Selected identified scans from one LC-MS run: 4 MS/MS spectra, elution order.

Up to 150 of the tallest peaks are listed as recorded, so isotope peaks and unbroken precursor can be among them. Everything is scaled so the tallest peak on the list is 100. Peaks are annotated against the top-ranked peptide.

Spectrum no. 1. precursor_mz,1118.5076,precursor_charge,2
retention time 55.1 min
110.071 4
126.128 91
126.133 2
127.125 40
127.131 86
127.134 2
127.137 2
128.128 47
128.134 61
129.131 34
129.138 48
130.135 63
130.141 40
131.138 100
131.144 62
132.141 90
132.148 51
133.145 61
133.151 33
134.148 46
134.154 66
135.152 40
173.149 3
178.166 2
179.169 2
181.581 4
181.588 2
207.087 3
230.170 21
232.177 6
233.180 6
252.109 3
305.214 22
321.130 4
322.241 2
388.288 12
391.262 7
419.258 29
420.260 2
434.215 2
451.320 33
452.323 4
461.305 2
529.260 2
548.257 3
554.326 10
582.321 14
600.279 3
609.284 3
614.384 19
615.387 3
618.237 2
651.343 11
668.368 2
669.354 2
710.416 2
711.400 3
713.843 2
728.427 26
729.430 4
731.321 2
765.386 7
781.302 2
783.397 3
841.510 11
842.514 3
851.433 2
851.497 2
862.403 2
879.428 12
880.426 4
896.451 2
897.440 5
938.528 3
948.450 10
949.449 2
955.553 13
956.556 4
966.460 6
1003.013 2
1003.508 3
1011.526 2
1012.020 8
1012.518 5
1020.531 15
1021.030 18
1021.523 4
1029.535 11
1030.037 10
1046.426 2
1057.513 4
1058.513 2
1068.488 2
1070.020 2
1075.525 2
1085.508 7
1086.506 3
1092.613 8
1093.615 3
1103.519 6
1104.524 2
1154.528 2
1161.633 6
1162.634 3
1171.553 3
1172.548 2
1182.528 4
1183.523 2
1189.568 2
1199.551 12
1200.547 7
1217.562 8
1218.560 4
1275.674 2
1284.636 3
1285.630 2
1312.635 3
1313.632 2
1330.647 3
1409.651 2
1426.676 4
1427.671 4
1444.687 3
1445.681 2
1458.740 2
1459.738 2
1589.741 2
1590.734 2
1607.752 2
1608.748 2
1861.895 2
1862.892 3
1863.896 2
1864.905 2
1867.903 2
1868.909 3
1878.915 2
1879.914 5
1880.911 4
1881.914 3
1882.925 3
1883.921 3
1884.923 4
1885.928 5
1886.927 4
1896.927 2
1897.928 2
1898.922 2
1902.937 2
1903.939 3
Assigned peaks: y1 +K[+304.2071] at 451.32 | y2 +Y at 614.38 | y3 +N at 728.43 | y4 +I at 841.51 | y5 +N at 955.55 | y6 +H at 1092.61 | b1 +[+304.2071]-N at 419.26 | b2 +Y at 582.32 | y3-H2O at 710.42 | y3-NH3 at 711.40 | y5-NH3 at 938.53 | y7-H3PO4 at 1161.63 | y8-H3PO4 at 1275.67 | b3-H3PO4 at 651.34 | b4-H3PO4 at 765.39 | b5-H3PO4 at 879.43 | b6-H3PO4 at 1046.43 | a1 at 391.26 | a2 at 554.33 | internal HN at 252.11 | imm(H) at 110.07 | tag ion at 305.21 | reporter at 126.13 | reporter at 126.13 | reporter at 127.13 | reporter at 127.13 | reporter at 127.13 | reporter at 127.14 | reporter at 128.13 | reporter at 128.13 | reporter at 129.13 | reporter at 129.14 | reporter at 130.14 | reporter at 130.14 | reporter at 131.14 | reporter at 131.14 | reporter at 132.14 | reporter at 132.15 | reporter at 133.15 | reporter at 133.15 | reporter at 134.15 | reporter at 134.15 | reporter at 135.15 | b1 13C at 420.26 | y1 13C at 452.32 | y2 13C at 615.39 | y3 13C at 729.43 | y4 13C at 842.51 | b5-H3PO4 13C at 880.43 | y5 13C at 956.56 | y6 13C at 1093.62 | y7-H3PO4 13C at 1162.63
Ranking: {"[+304.2071]-NYS[+79.9663]NNS[+79.9663]HNINYK[+304.2071]": 0.99}
PTMs: a TMTpro tag on the N-terminus, phosphorylation on S3, phosphorylation on S6 and a TMTpro tag on K12
Precursor error: -0.1 ppm
Intensity explained: 78%
Backbone bonds with an ion: 8 of 11

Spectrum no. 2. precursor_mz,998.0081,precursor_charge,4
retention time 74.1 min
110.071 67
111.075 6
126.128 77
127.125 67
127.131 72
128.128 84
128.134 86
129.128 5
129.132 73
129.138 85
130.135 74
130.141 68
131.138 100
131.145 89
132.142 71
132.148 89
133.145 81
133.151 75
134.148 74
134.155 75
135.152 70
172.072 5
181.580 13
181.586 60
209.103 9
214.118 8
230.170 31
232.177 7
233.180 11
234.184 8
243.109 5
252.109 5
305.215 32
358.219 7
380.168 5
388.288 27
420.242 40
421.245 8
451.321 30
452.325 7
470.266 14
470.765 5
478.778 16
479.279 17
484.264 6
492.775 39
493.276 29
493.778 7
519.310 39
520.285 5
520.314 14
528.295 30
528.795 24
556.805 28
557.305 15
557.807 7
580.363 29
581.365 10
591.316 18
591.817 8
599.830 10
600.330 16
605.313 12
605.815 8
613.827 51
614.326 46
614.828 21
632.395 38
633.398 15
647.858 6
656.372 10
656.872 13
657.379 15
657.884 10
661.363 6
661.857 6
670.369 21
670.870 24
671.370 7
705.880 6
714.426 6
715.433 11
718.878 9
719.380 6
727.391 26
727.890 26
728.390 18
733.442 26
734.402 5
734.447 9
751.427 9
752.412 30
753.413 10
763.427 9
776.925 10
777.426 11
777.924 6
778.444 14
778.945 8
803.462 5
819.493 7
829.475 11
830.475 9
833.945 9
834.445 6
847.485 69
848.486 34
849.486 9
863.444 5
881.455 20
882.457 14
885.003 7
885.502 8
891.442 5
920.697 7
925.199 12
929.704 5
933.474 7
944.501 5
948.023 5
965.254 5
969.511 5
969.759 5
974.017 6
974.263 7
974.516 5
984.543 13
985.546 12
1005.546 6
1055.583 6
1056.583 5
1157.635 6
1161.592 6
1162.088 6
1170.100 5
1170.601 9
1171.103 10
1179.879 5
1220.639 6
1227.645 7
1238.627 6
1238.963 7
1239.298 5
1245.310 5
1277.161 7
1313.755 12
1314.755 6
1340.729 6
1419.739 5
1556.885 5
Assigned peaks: y1 +K[+304.2071] at 451.32 | y2 +E at 580.36 | y4 +GD at 752.41 | y5 +E at 881.46 | y6 +K[+304.2071] at 1313.76 | y6 2+ at 657.38 | y8 2+ +EI at 778.44 | y10 2+ +NV at 885.00 | b1 +[+304.2071]-D at 420.24 | b2 +V at 519.31 | b3 +I at 632.40 | b4 +T at 733.44 | b5 +N at 847.49 | b6 +H at 984.54 | b6 2+ at 492.78 | b7 +A at 1055.58 | b7 2+ at 528.30 | b8 2+ +G at 556.81 | b9 2+ +N at 613.83 | b10 2+ +I at 670.37 | b11 2+ +N at 727.39 | b12 2+ +V at 776.93 | b13 2+ +N at 833.95 | y4-H2O at 734.40 | y5-H2O at 863.44 | y12-H3PO4 2+ at 948.02 | y16-H3PO4 2+ at 1170.10 | b4-H2O at 715.43 | b5-H2O at 829.48 | b6-NH3 2+ at 484.26 | b9-NH3 2+ at 605.31 | b10-H2O 2+ at 661.36 | b10-NH3 2+ at 661.86 | b11-NH3 2+ at 718.88 | b15-NH3 2+ at 933.47 | a5 at 819.49 | internal GN at 172.07 | internal HA at 209.10 | internal NV at 214.12 | internal AGN at 243.11 | internal NH at 252.11 | internal NHAG at 380.17 | imm(H) at 110.07 | tag ion at 305.22 | reporter at 126.13 | reporter at 127.13 | reporter at 127.13 | reporter at 128.13 | reporter at 128.13 | reporter at 129.13 | reporter at 129.13 | reporter at 129.14 | reporter at 130.14 | reporter at 130.14 | reporter at 131.14 | reporter at 131.15 | reporter at 132.14 | reporter at 132.15 | reporter at 133.15 | reporter at 133.15 | reporter at 134.15 | reporter at 134.16 | reporter at 135.15 | imm(H) 13C at 111.08 | b1 13C at 421.25 | y1 13C at 452.33 | b6 2+ 13C at 493.28 | b6 2+ 13C2 at 493.78 | b2 13C at 520.31 | b7 2+ 13C at 528.80 | b8 2+ 13C at 557.31 | b8 2+ 13C2 at 557.81 | y2 13C at 581.37 | b9-NH3 2+ 13C at 605.82 | b9 2+ 13C at 614.33 | b9 2+ 13C2 at 614.83 | b3 13C at 633.40 | y6 2+ 13C at 657.88 | b10 2+ 13C at 670.87 | b10 2+ 13C2 at 671.37 | b11-NH3 2+ 13C at 719.38 | b11 2+ 13C at 727.89 | b11 2+ 13C2 at 728.39 | b4 13C at 734.45 | y4 13C at 753.41 | b12 2+ 13C at 777.43 | b12 2+ 13C2 at 777.92 | y8 2+ 13C at 778.95 | b5-H2O 13C at 830.48 | b13 2+ 13C at 834.45 | b5 13C at 848.49 | b5 13C2 at 849.49 | y5 13C at 882.46 | y10 2+ 13C at 885.50 | b6 13C at 985.55 | b7 13C at 1056.58 | y16-H3PO4 2+ 13C at 1170.60 | y16-H3PO4 2+ 13C2 at 1171.10 | y6 13C at 1314.76
Ranking: {"[+304.2071]-DVITNHAGNINVNSENGS[+79.9663]NVEIK[+304.2071]EGDEK[+304.2071]": 0.90, "[+304.2071]-DVITNHAGNINVNS[+79.9663]ENGSNVEIK[+304.2071]EGDEK[+304.2071]": 0.10}
These differ only in where the modification sits.
PTMs: a TMTpro tag on the N-terminus, phosphorylation on S18, a TMTpro tag on K23 and a TMTpro tag on K28
Precursor error: +0.9 ppm
Intensity explained: 85%
Backbone bonds with an ion: 20 of 27

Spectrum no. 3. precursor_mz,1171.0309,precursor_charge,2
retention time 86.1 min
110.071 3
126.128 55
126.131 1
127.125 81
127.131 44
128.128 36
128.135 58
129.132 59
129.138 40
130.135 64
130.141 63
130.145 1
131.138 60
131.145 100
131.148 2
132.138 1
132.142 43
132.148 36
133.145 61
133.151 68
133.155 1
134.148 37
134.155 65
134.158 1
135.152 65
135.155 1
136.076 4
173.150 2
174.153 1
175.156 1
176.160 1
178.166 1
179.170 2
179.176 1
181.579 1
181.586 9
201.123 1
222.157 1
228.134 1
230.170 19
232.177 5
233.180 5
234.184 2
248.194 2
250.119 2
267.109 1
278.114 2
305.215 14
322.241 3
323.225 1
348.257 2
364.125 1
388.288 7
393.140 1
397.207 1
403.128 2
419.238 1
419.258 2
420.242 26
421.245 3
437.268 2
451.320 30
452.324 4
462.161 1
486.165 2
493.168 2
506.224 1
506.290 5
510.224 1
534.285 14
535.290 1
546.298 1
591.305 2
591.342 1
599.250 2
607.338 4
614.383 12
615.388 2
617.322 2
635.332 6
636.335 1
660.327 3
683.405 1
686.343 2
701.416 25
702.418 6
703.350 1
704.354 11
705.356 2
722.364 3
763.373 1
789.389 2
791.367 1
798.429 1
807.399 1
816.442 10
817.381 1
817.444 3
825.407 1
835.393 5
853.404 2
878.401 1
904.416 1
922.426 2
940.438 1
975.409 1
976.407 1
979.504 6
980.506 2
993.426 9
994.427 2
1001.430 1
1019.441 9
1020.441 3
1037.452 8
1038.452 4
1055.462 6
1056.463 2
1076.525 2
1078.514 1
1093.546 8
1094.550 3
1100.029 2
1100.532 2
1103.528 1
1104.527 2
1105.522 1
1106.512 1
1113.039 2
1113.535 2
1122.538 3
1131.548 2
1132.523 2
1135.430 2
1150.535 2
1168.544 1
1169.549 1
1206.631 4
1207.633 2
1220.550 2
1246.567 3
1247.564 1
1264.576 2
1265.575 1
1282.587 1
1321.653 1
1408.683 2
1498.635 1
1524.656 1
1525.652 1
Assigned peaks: y1 +K[+304.2071] at 451.32 | y2 +Y at 614.38 | y3 +S at 701.42 | y4 +D at 816.44 | y5 +Y at 979.50 | y6 +N at 1093.55 | y7 +I at 1206.63 | y8 +D at 1321.65 | b1 +[+304.2071]-D at 420.24 | b2 +N at 534.29 | b3 +T at 635.33 | b4 +S at 722.36 | b5 +M at 853.40 | b7 +S[+79.9663]D at 1135.43 | y3-H2O at 683.41 | y4-H2O at 798.43 | y6-NH3 at 1076.53 | b3-H2O at 617.32 | b4-H2O at 704.35 | b5-H2O at 835.39 | b6-H3PO4 at 922.43 | b7-H3PO4 at 1037.45 | b8-H3PO4 at 1150.54 | b9-H3PO4 at 1264.58 | a2 at 506.29 | a3 at 607.34 | a5 at 825.41 | internal IN at 228.13 | internal NY-CO at 250.12 | internal NY at 278.11 | internal NYD at 393.14 | internal DINY at 506.22 | imm(Y) at 136.08 | tag ion at 305.22 | reporter at 126.13 | reporter at 126.13 | reporter at 127.13 | reporter at 127.13 | reporter at 128.13 | reporter at 128.14 | reporter at 129.13 | reporter at 129.14 | reporter at 130.14 | reporter at 130.14 | reporter at 130.15 | reporter at 131.14 | reporter at 131.15 | reporter at 131.15 | reporter at 132.14 | reporter at 132.14 | reporter at 132.15 | reporter at 133.15 | reporter at 133.15 | reporter at 133.16 | reporter at 134.15 | reporter at 134.16 | reporter at 134.16 | reporter at 135.15 | reporter at 135.16 | b1 13C at 421.25 | y1 13C at 452.32 | b2 13C at 535.29 | y2 13C at 615.39 | b3 13C at 636.34 | y3 13C at 702.42 | b4-H2O 13C at 705.36 | y4 13C at 817.44 | y5 13C at 980.51 | b7-H3PO4 13C at 1038.45 | y6 13C at 1094.55 | y7 13C at 1207.63 | b9-H3PO4 13C at 1265.58
Ranking: {"[+304.2071]-DNTSMS[+79.9663]DINYDSYK[+304.2071]": 0.95}
PTMs: a TMTpro tag on the N-terminus, phosphorylation on S6 and a TMTpro tag on K14
Precursor error: -0.2 ppm
Intensity explained: 88%
Backbone bonds with an ion: 13 of 13

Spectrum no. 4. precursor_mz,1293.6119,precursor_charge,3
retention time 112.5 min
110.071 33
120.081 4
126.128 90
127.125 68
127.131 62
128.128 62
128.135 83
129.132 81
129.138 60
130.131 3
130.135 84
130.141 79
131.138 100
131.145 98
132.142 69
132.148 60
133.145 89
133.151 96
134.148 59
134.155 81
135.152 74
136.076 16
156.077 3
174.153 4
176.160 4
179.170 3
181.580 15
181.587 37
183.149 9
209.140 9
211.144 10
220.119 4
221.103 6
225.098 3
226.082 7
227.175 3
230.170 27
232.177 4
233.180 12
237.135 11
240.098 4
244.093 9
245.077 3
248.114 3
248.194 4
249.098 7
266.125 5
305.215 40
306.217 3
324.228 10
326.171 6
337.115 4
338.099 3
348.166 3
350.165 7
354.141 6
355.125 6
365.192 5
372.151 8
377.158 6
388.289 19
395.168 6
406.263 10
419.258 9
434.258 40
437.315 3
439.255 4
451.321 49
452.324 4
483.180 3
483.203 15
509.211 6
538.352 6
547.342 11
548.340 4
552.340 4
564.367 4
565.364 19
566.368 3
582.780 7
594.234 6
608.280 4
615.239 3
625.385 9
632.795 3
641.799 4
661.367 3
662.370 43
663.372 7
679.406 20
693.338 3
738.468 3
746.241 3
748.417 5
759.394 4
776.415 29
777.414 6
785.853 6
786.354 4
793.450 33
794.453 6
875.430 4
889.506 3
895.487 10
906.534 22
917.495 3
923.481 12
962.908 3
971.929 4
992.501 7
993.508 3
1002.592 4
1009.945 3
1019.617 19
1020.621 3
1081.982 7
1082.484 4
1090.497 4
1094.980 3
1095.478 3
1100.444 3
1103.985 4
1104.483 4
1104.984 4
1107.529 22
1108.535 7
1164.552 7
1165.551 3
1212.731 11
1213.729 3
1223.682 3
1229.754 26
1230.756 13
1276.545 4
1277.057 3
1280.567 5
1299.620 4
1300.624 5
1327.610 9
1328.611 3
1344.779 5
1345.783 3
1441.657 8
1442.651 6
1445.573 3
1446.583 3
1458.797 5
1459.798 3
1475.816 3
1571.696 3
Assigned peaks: y1 +K[+304.2071] at 451.32 | y2 +N at 565.36 | y3 +N at 679.41 | y4 +N at 793.45 | y5 +L at 906.53 | y6 +L at 1019.62 | y8 +PI at 1229.75 | y9 +D at 1344.78 | y10 +M at 1475.82 | b1 +[+304.2071]-E at 434.26 | b2 +L at 547.34 | b3 +D at 662.37 | b4 +N at 776.42 | b5 +F at 923.48 | y5-NH3 at 889.51 | y6-NH3 at 1002.59 | y8-NH3 at 1212.73 | y10-NH3 at 1458.80 | b6-H3PO4 at 992.50 | b7-H3PO4 at 1107.53 | b8-H3PO4 at 1164.55 | b9-H3PO4 at 1327.61 | b10-H3PO4 at 1441.66 | b16-H3PO4 2+ at 1103.99 | b19-H3PO4 2+ at 1276.55 | a1 at 406.26 | a4 at 748.42 | a5 at 895.49 | internal PI-CO at 183.15 | internal HV-CO at 209.14 | internal PI at 211.14 | internal NE-H2O at 226.08 | internal IL at 227.18 | internal HV at 237.14 | internal NE at 244.09 | internal QH at 266.13 | internal PIL at 324.23 | internal DPI at 326.17 | internal NEQ-H2O at 354.14 | internal QHV at 365.19 | internal NEQ at 372.15 | internal EQH-H2O at 377.16 | internal EQH at 395.17 | internal PILL at 437.32 | internal DPIL at 439.26 | internal HVMD at 483.20 | internal NEQH at 509.21 | imm(H) at 110.07 | imm(F) at 120.08 | imm(Y) at 136.08 | tag ion at 305.22 | reporter at 126.13 | reporter at 127.13 | reporter at 127.13 | reporter at 128.13 | reporter at 128.14 | reporter at 129.13 | reporter at 129.14 | reporter at 130.13 | reporter at 130.14 | reporter at 130.14 | reporter at 131.14 | reporter at 131.15 | reporter at 132.14 | reporter at 132.15 | reporter at 133.15 | reporter at 133.15 | reporter at 134.15 | reporter at 134.16 | reporter at 135.15 | tag ion 13C at 306.22 | y1 13C at 452.32 | b2 13C at 548.34 | y2 13C at 566.37 | b3 13C at 663.37 | b4 13C at 777.41 | y4 13C at 794.45 | b6-H3PO4 13C at 993.51 | y6 13C at 1020.62 | b16-H3PO4 2+ 13C at 1104.48 | b16-H3PO4 2+ 13C2 at 1104.98 | b7-H3PO4 13C at 1108.54 | b8-H3PO4 13C at 1165.55 | y8-NH3 13C at 1213.73 | y8 13C at 1230.76 | b19-H3PO4 2+ 13C at 1277.06 | b9-H3PO4 13C at 1328.61 | y9 13C at 1345.78 | b10-H3PO4 13C at 1442.65 | y10-NH3 13C at 1459.80
Ranking: {"[+304.2071]-ELDNFS[+79.9663]DGYNEQNEQHVMDPILLNNNK[+304.2071]": 0.99}
PTMs: a TMTpro tag on the N-terminus, phosphorylation on S6 and a TMTpro tag on K27
Precursor error: +0.6 ppm
Intensity explained: 87%
Backbone bonds with an ion: 14 of 26

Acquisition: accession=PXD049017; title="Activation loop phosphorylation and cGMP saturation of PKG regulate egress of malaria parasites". The sample is from Plasmodium falciparum 3D7. Saponin-lysed schizonts, urea extraction, LysC/trypsin digestion, TMTpro 18-plex labelling, SMOAC (TiO2 and Fe-NTA) phosphopeptide enrichment, high-pH reversed-phase fractionation; nanoLC on 50 cm EASY-Spray column, Orbitrap DDA with HCD MS2 and SPS MS3. Sample details: strain: 3D7; material: schizonts; treatment: compound 2 for 2 h then washout for 15 min; extract: phosphopeptides (SMOAC TiO2 and Fe-NTA), high pH reversed-phase fraction; tmt mix: PKG-GFP control, pkg T695A and pkg T695E lines (rapamycin treated), 3 biological x 2 technical replicates; fraction: 4. The enzyme used for digestion was trypsin. MS2 spectra: HCD, acquired on Orbitrap Eclipse.